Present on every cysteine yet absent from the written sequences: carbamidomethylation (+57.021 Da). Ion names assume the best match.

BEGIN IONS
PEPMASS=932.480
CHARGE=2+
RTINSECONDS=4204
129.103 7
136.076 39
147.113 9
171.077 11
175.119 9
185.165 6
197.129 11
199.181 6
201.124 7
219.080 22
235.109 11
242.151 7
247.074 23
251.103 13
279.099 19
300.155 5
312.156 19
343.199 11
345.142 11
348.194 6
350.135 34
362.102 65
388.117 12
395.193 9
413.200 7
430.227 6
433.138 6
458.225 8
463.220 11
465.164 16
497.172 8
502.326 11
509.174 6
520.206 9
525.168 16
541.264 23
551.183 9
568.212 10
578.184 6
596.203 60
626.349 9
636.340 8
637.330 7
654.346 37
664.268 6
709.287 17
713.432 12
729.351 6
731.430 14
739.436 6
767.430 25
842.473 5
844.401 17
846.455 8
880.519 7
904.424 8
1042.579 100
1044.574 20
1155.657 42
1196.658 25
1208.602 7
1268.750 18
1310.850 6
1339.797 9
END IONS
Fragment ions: y1 = 147.113, y4 = 502.326, y6 = 731.430, y7 = 846.455, y9 = 1042.579, y10 = 1155.657, y11 = 1268.750, y12 = 1339.797, b2 = 247.074, b3 = 362.102, b4 = 525.168, b5 = 596.203, b6 = 709.287, y1-H2O = 129.103, b5-H2O = 578.184, a2 = 219.080, a4 = 497.172, a5 = 568.212, PV internal = 197.129, YA internal = 235.109, QL internal = 242.151, DY-CO internal = 251.103, DY internal = 279.099, PVD internal = 312.156, TQL internal = 343.199, DTQ internal = 345.142, YAI internal = 348.194, DYA internal = 350.135, DTQL internal = 458.225, DYAI internal = 463.220, PVDTQ internal = 541.264, PVDTQL internal = 654.346, imm. Y = 136.076
Ranked matches:
  DMDYAILPVDTQLIEK, probability 0.99
PTMs: none
Molecular formula: C83H134N18O28S
Share of listed intensity explained: 70%
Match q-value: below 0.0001
Stretches of unproven order: D1-M2, P8-V9, T11-Q12, L13-E15

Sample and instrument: The proteins had been digested by trypsin. Peptides were fragmented with HCD.